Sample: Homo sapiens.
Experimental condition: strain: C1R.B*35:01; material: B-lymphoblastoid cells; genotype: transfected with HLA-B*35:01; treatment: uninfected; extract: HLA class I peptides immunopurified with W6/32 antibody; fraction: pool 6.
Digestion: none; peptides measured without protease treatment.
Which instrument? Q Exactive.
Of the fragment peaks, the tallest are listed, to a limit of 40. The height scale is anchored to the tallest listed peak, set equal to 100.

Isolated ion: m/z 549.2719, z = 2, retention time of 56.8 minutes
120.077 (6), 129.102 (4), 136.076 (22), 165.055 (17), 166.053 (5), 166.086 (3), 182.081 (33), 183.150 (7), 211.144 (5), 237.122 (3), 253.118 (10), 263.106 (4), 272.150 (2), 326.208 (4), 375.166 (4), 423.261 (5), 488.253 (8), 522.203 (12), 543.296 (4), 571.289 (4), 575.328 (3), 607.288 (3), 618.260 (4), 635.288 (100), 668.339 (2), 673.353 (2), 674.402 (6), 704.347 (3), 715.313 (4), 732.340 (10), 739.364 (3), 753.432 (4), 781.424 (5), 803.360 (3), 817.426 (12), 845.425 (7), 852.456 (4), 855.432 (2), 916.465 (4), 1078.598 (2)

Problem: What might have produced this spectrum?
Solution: LPYNM[Oxidation]PLAY
P(correct): 0.99
Competing matches: nothing close

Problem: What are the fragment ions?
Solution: 136.076 = imm(Y), 182.081 = y1, 183.150 = a2, 211.144 = b2, 253.118 = y2, 375.166 = internal PYN, 488.253 = b4, 522.203 = internal PYNM[Oxidation], 571.289 = b5-64, 607.288 = a5, 618.260 = b5-17, 635.288 = b5, 668.339 = b6-64, 704.347 = a6, 715.313 = b6-17, 732.340 = b6, 781.424 = b7-64, 817.426 = a7, 845.425 = b7, 916.465 = b8

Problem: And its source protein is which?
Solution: Transmembrane channel-like protein 6 (TMC6, Q7Z403), residues 335 to 343.

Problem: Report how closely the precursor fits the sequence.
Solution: The expected m/z is 549.2704, making the error +2.7 ppm.